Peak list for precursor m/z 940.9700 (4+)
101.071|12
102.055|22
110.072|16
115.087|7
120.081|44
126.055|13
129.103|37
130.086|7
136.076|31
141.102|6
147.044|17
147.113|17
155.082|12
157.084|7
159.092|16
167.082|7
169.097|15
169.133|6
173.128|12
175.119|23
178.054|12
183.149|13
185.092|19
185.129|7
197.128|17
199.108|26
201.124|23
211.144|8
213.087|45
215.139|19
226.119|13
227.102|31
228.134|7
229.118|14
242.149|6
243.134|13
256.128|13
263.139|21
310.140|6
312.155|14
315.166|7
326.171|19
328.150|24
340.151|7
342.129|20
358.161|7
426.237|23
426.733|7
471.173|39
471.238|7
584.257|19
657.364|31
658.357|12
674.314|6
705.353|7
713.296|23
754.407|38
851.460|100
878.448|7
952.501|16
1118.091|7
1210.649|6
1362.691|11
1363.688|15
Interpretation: EIDLESIFSLNPDLVPDEEIEPSPETPPPPASSAK isolated at M+1 - 85%; or something else - 15%
Mods: none
Bond coverage: 10 of 34
Protein match: Kinesin-like protein KIF2A (KIF2A, O00139)
Protein positions: 53-87
Species: Homo sapiens
Residues whose order the peaks leave open: E1-I2, E5-S9, L10-E21, P22-E25, P29-A34
Fragment ions: 851.460 = y9 | 120.081 = immonium F | 471.173 = PDEE internal | 754.407 = y8 | 129.103 = y1-H2O | 657.364 = y7 | 328.150 = PET internal | 201.124 = y2-NH3 | 713.296 = PDEEIE internal | 426.237 = y9++ | 102.055 = a1 | 342.129 = PDE internal | 326.171 = PDL internal | 584.257 = PDEEI internal | 215.139 = a2 | 147.113 = y1 | 952.501 = y10 | 1363.688 = y26++ | 312.155 = VPD internal | 243.134 = b2 | 256.128 = PAS internal | 1362.691 = y14 | 471.238 = b4 | 358.161 = b3 | 315.166 = SLN internal | 130.086 = y1-NH3 | 340.151 = b3-H2O | 310.140 = PET-H2O internal

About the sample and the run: Taxon: Homo sapiens. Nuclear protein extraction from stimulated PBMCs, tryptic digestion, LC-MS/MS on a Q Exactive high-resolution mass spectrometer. Conditions of this sample: material: peripheral blood mononuclear cells; treatment: inflammatory stimulation; extract: nuclear proteins; method: Q Exactive LC-MS/MS. Enzyme used for proteolysis: trypsin. Precursor fragmentation: HCD.